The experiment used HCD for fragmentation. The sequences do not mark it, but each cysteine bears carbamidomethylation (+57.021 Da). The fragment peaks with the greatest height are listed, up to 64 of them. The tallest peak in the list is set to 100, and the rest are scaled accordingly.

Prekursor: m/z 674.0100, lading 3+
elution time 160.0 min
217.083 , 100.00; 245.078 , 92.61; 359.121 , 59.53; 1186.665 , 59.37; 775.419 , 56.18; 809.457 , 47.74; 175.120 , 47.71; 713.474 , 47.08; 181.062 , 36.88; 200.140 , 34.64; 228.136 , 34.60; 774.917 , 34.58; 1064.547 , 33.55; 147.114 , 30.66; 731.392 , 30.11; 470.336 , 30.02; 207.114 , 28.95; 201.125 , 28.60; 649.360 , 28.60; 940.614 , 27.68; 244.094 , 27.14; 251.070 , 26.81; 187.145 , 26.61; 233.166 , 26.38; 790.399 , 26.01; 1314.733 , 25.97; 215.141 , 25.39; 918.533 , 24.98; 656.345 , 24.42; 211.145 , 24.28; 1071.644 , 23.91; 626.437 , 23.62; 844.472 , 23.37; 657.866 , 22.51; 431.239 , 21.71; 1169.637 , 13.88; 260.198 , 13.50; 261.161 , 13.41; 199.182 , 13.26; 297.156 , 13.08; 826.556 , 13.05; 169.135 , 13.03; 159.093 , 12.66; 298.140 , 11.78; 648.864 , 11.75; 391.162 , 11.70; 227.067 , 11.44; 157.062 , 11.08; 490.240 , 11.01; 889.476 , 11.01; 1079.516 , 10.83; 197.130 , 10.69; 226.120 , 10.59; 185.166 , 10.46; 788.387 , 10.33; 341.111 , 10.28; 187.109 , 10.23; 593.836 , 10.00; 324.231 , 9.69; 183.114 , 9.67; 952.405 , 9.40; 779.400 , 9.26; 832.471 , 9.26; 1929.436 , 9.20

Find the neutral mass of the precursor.
2019.008 Da = 3 × (m/z − 1.00728).

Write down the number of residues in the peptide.
Number of residues: 17.

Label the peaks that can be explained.
y1 +K 147.114, y2 +L 260.198, y3++ +L 187.145, y4 +P 470.336, y5 +R 626.437, y6 +S 713.474, y7 +L 826.556, y9 +MN 1071.644, y10 +D 1186.665, y10++ 593.836, y11 +Q 1314.733, y11++ 657.866, y13++ +SF 774.917, b2 +DE 245.078, b3 +N 359.121, y10-NH3 1169.637, y11-H2O++ 648.864, y11-NH3++ 649.360, b2-H2O 227.067, b3-H2O 341.111, a2 217.083, internal-LS-H2O 183.114, internal-NL-CO 200.140, internal-LS 201.125, internal-PL 211.145, internal-NL 228.136, internal-EN 244.094, internal-PLL 324.231, internal-FQD 391.162, y13++ M+1 775.419

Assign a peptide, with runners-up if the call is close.
DENLSFQDMNLSRPLLK, good, 90%

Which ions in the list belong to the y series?
y1, y2, y3, y4, y5, y6, y7, y9, y10, y11 and y13.